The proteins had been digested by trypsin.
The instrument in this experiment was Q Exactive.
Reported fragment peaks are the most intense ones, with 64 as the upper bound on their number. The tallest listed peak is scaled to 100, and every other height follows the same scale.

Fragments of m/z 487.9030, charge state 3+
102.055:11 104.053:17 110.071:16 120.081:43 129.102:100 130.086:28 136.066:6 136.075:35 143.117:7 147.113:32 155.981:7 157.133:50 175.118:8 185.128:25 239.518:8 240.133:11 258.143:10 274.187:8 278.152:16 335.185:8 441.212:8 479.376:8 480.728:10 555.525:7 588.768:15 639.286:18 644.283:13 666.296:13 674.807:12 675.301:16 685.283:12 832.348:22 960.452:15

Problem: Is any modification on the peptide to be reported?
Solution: The answer is no.

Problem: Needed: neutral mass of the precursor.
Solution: 1460.687 Da = 3 × (m/z − 1.00728).

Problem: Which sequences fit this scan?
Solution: {"LATSEKFDEYMK": "99%"}

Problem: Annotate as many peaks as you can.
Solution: y1-H2O (129.102); a2 (157.133); imm F (120.081); imm Y (136.075); y1 (147.113); y1-NH3 (130.086); b2 (185.128); y6 (832.348); y10^2 (639.286); imm M (104.053); y2 (278.152); y9^2 (588.768); y7 (960.452); y11-NH3^2 (666.296); y11^2 (674.807); y5 (685.283); int. EK-H2O (240.133); imm E (102.055); y7^2 (480.728); int. EK (258.143); y3 (441.212)

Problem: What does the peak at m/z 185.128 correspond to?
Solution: The peak at m/z 185.128 belongs to b2, i.e. the first 2 residues (LA), charge 1+.

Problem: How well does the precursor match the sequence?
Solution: theoretical_mz=487.9025; error=+1.0 ppm.